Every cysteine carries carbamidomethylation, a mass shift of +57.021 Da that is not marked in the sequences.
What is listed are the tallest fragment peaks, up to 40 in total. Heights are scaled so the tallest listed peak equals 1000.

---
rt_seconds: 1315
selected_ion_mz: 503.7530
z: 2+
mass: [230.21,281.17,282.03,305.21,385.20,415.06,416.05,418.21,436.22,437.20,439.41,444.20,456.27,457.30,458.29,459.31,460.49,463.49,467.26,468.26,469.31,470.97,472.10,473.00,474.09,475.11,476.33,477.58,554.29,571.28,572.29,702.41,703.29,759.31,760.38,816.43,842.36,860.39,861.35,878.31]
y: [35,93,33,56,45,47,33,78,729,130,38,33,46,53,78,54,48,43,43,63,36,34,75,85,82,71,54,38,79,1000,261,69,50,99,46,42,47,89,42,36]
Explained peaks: 305.21 -> y(3); 436.22 -> y(4); 385.20 -> b(3); 456.27 -> b(4); 571.28 -> b(5); 702.41 -> b(6); 759.31 -> b(7); 860.39 -> b(8); 230.21 -> y(2)-H2O; 418.21 -> y(4)-H2O; 554.29 -> b(5)-NH3; 842.36 -> b(8)-H2O; 437.20 -> y(4)+i; 572.29 -> b(5)+i; 760.38 -> b(7)+i; 861.35 -> b(8)+i
Peptide call: RVEADMGTK
Assignment confidence: very strong
Formula: C40H71N13O15S | Monoisotopic mass: 1005.4913 Da | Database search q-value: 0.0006

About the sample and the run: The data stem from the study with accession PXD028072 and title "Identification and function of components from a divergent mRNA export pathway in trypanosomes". In terms of species, the sample is from Trypanosoma cruzi Dm28c. Sample conditions: strain: Dm28c; treatment: pull-down bait TcSub2. The proteins were cleaved with trypsin. Instrument | LTQ Orbitrap XL ETD. Fragments were measured at unit resolution, so match them within 0.5 m/z.